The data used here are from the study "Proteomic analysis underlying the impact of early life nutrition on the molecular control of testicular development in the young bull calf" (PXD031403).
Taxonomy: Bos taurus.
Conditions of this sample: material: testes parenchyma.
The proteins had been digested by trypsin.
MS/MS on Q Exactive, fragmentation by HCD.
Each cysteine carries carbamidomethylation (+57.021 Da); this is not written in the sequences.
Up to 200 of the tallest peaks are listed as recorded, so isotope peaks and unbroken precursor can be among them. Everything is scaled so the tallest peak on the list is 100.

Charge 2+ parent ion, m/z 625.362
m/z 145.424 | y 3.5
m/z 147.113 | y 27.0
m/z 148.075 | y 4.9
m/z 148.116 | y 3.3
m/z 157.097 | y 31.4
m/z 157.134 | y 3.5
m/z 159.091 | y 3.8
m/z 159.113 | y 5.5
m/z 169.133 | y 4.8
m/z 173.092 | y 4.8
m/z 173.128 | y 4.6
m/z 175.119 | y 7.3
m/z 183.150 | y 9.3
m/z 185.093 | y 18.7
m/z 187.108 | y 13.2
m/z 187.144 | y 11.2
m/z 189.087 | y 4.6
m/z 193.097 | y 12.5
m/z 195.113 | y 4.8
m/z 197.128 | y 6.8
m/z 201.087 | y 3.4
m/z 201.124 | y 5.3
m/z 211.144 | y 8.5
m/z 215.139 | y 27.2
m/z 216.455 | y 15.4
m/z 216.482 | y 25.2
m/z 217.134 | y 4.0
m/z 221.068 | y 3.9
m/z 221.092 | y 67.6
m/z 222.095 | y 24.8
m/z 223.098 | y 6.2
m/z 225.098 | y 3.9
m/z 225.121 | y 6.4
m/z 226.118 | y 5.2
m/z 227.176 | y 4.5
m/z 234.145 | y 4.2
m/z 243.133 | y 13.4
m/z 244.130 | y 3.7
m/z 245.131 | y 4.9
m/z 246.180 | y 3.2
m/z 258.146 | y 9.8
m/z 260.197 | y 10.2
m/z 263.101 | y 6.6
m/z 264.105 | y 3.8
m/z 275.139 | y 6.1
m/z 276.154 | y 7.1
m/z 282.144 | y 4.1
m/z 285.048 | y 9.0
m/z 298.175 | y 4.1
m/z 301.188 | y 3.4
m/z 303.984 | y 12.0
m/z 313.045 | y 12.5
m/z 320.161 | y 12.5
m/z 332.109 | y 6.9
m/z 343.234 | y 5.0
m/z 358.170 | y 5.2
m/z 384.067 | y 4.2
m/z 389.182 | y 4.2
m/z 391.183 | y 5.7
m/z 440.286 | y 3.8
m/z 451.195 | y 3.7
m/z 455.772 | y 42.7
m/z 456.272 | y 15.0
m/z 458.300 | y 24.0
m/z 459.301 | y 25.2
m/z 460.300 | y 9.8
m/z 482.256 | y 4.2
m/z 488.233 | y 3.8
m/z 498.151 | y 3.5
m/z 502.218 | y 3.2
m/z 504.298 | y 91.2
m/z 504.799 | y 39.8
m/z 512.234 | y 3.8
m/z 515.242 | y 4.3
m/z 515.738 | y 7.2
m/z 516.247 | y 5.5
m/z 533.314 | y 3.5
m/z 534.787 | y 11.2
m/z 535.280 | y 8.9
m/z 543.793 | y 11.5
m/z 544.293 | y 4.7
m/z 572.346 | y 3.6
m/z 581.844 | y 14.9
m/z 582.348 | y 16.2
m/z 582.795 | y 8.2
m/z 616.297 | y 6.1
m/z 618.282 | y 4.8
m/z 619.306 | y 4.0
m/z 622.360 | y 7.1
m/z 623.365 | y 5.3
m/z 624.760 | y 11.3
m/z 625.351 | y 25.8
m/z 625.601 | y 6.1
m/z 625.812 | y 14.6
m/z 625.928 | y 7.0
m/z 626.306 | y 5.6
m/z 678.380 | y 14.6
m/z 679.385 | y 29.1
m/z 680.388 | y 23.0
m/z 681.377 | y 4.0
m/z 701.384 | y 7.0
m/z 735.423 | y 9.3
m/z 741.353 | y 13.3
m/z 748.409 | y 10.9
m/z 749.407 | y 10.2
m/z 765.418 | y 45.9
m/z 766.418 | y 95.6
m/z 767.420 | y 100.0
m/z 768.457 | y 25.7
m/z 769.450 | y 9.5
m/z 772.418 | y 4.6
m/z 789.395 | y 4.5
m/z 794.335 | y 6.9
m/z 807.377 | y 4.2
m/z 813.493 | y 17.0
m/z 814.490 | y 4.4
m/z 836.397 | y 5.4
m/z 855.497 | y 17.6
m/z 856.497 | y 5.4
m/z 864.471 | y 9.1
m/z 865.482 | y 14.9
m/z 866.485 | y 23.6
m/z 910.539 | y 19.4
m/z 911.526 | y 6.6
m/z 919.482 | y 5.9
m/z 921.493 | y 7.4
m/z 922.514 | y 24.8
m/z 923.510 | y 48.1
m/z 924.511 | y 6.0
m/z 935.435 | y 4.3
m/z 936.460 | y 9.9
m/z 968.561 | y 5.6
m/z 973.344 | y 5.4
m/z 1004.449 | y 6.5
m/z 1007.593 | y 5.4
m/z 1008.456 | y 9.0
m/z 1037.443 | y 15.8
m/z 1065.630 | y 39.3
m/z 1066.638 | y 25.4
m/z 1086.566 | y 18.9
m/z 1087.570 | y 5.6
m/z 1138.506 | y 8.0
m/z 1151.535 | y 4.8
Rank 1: SPPLSPVGATPVK
Probability correct: 90%
Modified residues: none
Share of listed intensity explained: 15%
Backbone bonds with an ion: 9 of 12
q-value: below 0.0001
Order taken from the database: P6-V7, G8-T10
Fragment annotation: 147.113 y1, 246.180 y2, 343.234 y3, 572.346 y6, 768.457 y8, 855.497 y9, 968.561 y10, 1065.630 y11, 533.314 y11++, 581.844 y12++, 185.093 b2, 282.144 b3, 482.256 b5, 678.380 b7, 157.097 a2, 148.116 y1 isotope, 582.348 y12++ isotope, 856.497 y9 isotope, 1066.638 y11 isotope